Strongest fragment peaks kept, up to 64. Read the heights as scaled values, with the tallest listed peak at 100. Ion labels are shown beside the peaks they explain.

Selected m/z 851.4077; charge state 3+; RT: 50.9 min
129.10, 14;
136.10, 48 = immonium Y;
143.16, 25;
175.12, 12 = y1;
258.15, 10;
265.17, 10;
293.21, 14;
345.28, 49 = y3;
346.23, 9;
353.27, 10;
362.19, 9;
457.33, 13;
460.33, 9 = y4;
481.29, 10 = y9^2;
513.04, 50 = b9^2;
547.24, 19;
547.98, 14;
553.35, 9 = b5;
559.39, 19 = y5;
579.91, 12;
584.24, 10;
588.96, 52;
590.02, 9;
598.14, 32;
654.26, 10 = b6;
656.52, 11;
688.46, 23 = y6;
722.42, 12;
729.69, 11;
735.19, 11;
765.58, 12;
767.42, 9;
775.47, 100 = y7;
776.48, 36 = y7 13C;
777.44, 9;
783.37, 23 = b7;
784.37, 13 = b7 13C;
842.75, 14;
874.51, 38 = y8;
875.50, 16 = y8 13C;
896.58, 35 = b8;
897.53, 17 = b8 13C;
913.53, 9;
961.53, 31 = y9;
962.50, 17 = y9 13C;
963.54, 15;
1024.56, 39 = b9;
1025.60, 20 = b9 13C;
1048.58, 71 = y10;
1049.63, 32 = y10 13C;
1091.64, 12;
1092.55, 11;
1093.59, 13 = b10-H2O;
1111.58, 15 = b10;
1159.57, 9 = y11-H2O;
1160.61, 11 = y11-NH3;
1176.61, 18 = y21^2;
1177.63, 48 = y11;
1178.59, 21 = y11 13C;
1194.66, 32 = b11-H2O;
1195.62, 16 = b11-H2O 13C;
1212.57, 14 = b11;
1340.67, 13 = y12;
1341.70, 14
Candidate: ISSAH[Carbamidomethyl]TELQSTYESSVSEVDGLR - 0.50; alternatively [Carbamidomethyl]-ISSAHTELQSTYESSVSEVDGLR - 0.10
Same sequence; the site is what is uncertain.

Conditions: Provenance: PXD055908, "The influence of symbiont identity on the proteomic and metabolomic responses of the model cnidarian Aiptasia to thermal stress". The specimen is from Exaiptasia diaphana. The sample: material: host tissue fraction (symbionts removed). Enzymatic digestion was performed using trypsin. The measurements used Orbitrap Fusion Lumos as the mass spectrometer and HCD for fragmentation. Fragment m/z values are accurate only to about 0.5.